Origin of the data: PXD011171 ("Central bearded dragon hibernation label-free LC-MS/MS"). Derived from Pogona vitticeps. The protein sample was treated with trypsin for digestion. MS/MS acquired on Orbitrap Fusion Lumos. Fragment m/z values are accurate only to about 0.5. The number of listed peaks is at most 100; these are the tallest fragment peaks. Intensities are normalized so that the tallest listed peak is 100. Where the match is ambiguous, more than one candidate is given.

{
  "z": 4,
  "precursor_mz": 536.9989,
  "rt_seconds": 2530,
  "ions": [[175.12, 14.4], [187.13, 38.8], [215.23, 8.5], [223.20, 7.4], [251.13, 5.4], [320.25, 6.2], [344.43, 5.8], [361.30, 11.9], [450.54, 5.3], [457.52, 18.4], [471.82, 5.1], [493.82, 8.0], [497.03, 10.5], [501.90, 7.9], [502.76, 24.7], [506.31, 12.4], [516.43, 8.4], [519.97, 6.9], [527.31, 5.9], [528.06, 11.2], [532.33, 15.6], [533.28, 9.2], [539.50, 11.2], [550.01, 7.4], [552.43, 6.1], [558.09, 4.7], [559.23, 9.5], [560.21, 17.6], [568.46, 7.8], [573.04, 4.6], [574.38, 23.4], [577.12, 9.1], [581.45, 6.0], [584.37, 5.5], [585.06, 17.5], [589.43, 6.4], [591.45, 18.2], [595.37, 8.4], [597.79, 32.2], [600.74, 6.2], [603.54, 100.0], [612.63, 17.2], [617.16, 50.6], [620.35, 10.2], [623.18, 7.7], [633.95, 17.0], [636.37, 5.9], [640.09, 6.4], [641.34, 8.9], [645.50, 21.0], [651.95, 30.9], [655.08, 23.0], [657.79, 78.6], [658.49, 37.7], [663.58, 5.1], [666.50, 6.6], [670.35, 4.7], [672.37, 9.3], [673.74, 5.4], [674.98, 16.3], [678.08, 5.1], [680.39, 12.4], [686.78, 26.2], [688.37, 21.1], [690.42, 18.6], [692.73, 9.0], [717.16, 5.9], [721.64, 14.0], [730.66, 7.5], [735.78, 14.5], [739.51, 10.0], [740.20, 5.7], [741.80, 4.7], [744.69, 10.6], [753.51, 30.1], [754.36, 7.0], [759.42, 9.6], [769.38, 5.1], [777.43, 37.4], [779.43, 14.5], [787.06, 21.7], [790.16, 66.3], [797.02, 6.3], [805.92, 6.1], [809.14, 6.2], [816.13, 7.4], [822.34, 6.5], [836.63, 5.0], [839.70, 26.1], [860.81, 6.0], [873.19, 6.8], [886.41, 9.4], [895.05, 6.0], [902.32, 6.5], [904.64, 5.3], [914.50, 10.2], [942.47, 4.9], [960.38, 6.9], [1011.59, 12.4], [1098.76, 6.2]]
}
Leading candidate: SSYSSQHGAAASPHSLSEWR (secure, 99%)
Mods: none
Elemental formula: C91H133N29O32
Calculated mass: 2143.9671 Da
Backbone bonds with an ion: 7 of 19
Source protein: Membrane-associated phosphatidylinositol transfer protein 1 isoform X1 (PITPNM1, A0ABM5F849)
Location: 330-349
Species: Pogona vitticeps
Precursor neutral mass: 2143.966 Da
Peak annotations: y1 or b2 175.12, b3-18 320.25, y2 361.30, y14(3+) 502.76, y8(2+) 506.31, y4-17 560.21, y17(3+) 603.54, y18(3+) or b19(3+) 657.79, y5-18 672.37, y5 690.42, y14(2+) 753.51, y6-18 or b7-18 759.42, y6 or b7 777.43, y17(2+) 904.64, y7 914.50, y8 1011.59, y9 1098.76